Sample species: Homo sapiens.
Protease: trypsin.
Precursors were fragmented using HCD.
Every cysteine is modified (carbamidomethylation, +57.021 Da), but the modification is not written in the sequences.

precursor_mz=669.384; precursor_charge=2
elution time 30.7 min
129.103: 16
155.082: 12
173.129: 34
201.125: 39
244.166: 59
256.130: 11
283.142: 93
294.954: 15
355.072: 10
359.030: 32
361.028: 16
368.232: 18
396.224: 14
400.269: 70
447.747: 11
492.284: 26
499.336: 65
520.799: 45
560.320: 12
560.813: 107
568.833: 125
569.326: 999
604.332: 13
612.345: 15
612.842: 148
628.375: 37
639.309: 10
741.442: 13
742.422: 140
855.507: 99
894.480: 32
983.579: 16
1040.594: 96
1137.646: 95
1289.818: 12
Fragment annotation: {"y1-H2O": 129.103, "internal PG": 155.082, "a2": 173.129, "b2": 201.125, "y2": 244.166, "internal PGQ": 283.142, "internal PGQI": 396.224, "y3": 400.269, "y8 2+": 492.284, "y4": 499.336, "y9 2+": 520.799, "y10-NH3 2+": 560.813, "y10 2+": 569.326, "y11-NH3 2+": 604.332, "y11 2+": 612.842, "y5": 628.375, "internal PGQINQ[+0.9840]": 639.309, "y6": 742.422, "y7": 855.507, "y8": 983.579, "y9": 1040.594, "y10": 1137.646}
Best match: ISPGQINQ[+0.9840]VRPK (probable, 95%)
Chemical formula: C58H100N18O18 | Theoretical neutral mass: 1336.7463 Da | Cleavages seen: 10 of 11 | Organism: Homo sapiens | Measured neutral mass: 1336.753 Da